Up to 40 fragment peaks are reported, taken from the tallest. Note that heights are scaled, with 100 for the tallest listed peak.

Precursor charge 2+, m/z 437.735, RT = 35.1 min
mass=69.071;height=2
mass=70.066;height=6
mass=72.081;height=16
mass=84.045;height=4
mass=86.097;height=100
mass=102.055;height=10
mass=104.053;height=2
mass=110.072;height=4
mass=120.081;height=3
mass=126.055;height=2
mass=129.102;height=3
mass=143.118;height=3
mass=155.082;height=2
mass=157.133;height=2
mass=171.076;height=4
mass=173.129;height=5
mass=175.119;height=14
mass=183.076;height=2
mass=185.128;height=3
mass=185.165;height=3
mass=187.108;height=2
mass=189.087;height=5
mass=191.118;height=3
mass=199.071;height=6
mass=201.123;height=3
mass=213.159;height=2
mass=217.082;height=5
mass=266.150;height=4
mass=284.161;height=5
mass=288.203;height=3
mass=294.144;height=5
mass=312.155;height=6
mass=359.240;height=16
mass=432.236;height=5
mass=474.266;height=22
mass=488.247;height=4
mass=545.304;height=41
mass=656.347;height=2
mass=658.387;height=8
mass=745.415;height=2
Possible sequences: {"ESIADAIR": "99%"}
Calculated monoisotopic mass: 873.4556 Da
Intensity explained: 76%
Bonds covered: 7 of 7
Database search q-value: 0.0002
Protein: Hypotaurine/taurine--pyruvate aminotransferase (hpa/tpa, A1B9Z3)
Position in protein: 73-80
Measured neutral mass: 873.455 Da
Order taken from the database: none
Interpreted peaks: 84.045 (imm E-H2O), 86.097 (imm L/I), 102.055 (a1), 157.133 (internal IA-CO), 173.129 (internal SI-CO), 175.119 (y1), 185.128 (internal IA), 189.087 (a2), 199.071 (b2-H2O), 201.123 (internal SI), 217.082 (b2), 288.203 (y2), 312.155 (b3-H2O), 359.240 (y3), 474.266 (y4), 545.304 (y5), 658.387 (y6), 745.415 (y7)

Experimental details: Biological source: Paracoccus denitrificans SD1. Cell pellets lysed in detergent with heat and sonication, reduced (TCEP), alkylated (iodoacetamide), SP3 cleanup and tryptic digest, C18 desalting; nanoLC C18 reversed-phase, Orbitrap, data-independent acquisition. Experimental condition: material: cells. The peptides result from digestion with trypsin. MS/MS on Orbitrap Exploris 480, fragmentation by HCD.